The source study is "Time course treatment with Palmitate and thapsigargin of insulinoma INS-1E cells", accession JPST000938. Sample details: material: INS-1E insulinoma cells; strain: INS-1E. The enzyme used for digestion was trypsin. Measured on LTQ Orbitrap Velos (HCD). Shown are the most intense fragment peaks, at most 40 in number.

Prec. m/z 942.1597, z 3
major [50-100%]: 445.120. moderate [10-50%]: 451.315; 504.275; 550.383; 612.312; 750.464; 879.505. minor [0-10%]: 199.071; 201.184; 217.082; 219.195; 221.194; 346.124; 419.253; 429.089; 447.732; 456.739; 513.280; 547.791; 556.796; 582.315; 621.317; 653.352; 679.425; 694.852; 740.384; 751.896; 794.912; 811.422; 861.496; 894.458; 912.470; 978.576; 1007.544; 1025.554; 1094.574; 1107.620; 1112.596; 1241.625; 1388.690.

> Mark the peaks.
451.315 = y1, 550.383 = y2, 679.425 = y3, 750.464 = y4, 879.505 = y5, 978.576 = y6, 1107.620 = y7, 419.253 = b1, 582.315 = b2, 653.352 = b3, 740.384 = b4, 811.422 = b5, 912.470 = b6, 1025.554 = b7, 1112.596 = b8, 1241.625 = b9, 1388.690 = b10, 861.496 = y5-18, 894.458 = b6-18, 1094.574 = b8-18, 346.124 = int. SEE

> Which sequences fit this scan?
[iTRAQ8plex]-NYASATLSEFLSEEVEAEVK[iTRAQ8plex], very high

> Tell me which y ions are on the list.
y1, y2, y3, y4, y5, y6 and y7.

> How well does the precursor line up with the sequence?
Referenced to the computed m/z of 942.1619, the error is -2.4 ppm.